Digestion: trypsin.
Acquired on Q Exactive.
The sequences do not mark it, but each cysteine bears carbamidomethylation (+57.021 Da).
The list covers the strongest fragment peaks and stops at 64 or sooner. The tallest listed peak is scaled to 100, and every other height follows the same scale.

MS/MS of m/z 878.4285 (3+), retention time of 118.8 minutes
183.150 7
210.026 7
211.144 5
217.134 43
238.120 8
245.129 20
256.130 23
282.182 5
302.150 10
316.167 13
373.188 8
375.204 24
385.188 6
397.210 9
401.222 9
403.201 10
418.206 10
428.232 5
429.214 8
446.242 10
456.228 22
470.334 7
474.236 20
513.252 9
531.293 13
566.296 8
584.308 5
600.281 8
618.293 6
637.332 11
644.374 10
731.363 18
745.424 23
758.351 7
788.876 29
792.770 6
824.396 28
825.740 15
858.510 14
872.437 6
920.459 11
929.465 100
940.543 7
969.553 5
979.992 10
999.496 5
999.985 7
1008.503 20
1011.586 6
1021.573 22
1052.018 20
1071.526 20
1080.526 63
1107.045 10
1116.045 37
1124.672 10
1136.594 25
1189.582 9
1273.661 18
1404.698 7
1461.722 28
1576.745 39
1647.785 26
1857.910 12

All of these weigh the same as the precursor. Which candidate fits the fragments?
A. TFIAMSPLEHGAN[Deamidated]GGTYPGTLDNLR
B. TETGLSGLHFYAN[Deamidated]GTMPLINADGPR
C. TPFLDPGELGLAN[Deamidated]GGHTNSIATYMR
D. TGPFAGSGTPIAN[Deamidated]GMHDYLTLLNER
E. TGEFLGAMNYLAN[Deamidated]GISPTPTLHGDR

D
Matching b and y ions: 0 for A, 1 for B, 0 for C, 28 for D and 1 for E.

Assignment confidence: near certain, 99%
Assignments: internal PI-CO (183.150), internal PI (211.144), internal PF-CO (217.134), b3-H2O (238.120), internal PF (245.129), b3 (256.130), internal PIA (282.182), internal GPF (302.150), internal PFA (316.167), internal GPFA (373.188), a4 (375.204), b4-H2O (385.188), internal PIAN[Deamidated] (397.210), b4 (403.201), y3 (418.206), a5 (446.242), b5-H2O (456.228), b5 (474.236), b6-H2O (513.252), y4 (531.293), b7-H2O (600.281), b7 (618.293), y10++ (637.332), y5 (644.374), y12++ (731.363), y6 (745.424), b9-H2O (758.351), y13++ (788.876), y14++ (824.396), y23+++ (825.740), y7 (858.510), y16-H2O++ (920.459), y16++ (929.465), y17++ (979.992), y18-H2O++ (999.496), y18-NH3++ (999.985), y18++ (1008.503), y8 (1021.573), y19++ (1052.018), y20-H2O++ (1071.526), y20++ (1080.526), y21-H2O++ (1107.045), y21++ (1116.045), y9 (1136.594), y22++ (1189.582), y10 (1273.661), y11 (1404.698), y12 (1461.722), y13 (1576.745), y14 (1647.785), y16 (1857.910)